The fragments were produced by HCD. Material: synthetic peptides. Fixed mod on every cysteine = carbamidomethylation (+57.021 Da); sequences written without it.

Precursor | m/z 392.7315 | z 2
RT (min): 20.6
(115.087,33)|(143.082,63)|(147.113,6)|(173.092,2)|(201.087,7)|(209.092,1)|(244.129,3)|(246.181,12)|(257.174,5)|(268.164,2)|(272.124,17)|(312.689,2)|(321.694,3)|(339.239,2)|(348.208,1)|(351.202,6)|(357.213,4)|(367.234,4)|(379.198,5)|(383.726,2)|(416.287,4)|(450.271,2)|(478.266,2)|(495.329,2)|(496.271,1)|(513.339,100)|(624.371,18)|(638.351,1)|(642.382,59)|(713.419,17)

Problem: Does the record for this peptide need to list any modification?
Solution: No, nothing to report.

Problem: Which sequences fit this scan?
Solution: AAEPGLVK
Match probability: 99%
Alternative assignments: none

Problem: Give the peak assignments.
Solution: 115.087: a2, 143.082: b2, 147.113: y1, 173.092: int(AE-CO), 201.087: int(AE), 244.129: a3, 246.181: y2, 257.174: y5^2, 268.164: int(PGL), 272.124: b3, 312.689: y6-H2O^2, 321.694: y6^2, 348.208: y7-H2O^2, 357.213: y7^2, 367.234: int(PGLV), 383.726: prec-H2O^2, 416.287: y4, 513.339: y5, 624.371: y6-H2O, 638.351: b7, 642.382: y6, 713.419: y7